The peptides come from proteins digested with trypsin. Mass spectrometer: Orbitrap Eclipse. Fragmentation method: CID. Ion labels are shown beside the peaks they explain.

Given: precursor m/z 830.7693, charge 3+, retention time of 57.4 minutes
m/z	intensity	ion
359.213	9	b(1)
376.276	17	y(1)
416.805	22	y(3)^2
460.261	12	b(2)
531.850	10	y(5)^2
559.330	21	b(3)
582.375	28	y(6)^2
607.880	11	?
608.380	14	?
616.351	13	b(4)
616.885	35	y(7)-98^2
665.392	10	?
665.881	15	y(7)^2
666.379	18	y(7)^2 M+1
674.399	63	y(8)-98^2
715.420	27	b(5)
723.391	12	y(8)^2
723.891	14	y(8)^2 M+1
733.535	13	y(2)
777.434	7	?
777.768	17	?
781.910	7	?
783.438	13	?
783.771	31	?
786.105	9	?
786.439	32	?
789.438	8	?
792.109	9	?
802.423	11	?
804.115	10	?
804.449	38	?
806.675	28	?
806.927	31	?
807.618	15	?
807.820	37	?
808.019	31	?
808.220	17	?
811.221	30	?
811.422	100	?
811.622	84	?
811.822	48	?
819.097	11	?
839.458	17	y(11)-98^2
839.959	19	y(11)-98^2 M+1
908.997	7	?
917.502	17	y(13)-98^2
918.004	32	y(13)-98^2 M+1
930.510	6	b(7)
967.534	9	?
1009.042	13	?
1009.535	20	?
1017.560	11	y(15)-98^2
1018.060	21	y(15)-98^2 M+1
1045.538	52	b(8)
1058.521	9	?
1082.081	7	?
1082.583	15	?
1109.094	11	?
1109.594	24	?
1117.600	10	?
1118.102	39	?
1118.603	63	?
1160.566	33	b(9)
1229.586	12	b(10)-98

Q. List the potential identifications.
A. [TMT6plex]-ETVGVTNDDS[Phospho]TTEVK[TMT6plex]K[TMT6plex] (high, 90%); or [TMT6plex]-ETVGVTNDDST[Phospho]TEVK[TMT6plex]K[TMT6plex] (very low, 5%)
The site of the modification is ambiguous.